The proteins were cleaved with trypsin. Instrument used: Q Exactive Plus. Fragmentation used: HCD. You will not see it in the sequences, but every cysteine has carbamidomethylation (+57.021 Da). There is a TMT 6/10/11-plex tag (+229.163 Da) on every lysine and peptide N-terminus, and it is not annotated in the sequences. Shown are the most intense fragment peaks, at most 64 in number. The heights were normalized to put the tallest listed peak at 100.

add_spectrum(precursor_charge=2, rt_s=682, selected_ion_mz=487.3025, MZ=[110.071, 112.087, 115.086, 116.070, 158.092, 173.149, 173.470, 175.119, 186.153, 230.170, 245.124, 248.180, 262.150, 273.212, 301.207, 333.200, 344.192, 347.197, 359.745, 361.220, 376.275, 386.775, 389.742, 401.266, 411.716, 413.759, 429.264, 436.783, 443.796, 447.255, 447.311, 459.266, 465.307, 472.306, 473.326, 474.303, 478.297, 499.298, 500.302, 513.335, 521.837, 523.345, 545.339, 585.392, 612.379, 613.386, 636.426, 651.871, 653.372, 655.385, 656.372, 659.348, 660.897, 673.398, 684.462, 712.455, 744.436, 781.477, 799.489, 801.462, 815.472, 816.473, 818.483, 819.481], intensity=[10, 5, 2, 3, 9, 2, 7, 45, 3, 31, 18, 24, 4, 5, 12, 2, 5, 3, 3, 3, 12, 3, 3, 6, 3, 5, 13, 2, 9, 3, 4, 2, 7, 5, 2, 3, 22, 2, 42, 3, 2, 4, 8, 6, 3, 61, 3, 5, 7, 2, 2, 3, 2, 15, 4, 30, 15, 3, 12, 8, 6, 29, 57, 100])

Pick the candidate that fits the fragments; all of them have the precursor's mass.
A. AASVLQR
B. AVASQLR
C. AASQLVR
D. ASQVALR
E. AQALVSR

Answer: E
The matched b and y ions number 4 for A, 4 for B, 4 for C, 4 for D and 12 for E.

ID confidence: 0.99
Identified fragments:
mz,ion
112.087,R-NH3 immonium
158.092,y(1)-NH3+
175.119,y(1)+
230.170,tag ion
245.124,y(2)-NH3+
262.150,y(2)+
273.212,a(1)+
301.207,b(1)+
344.192,y(3)-NH3+
361.220,y(3)+
401.266,a(2)+
429.264,b(2)+
472.306,a(3)+
474.303,y(4)+
478.297,precursor-H2O++
500.302,b(3)+
545.339,y(5)+
585.392,a(4)+
613.386,b(4)+
655.385,y(6)-H2O+
656.372,y(6)-NH3+
673.398,y(6)+
684.462,a(5)+
712.455,b(5)+
781.477,b(6)-H2O+
799.489,b(6)+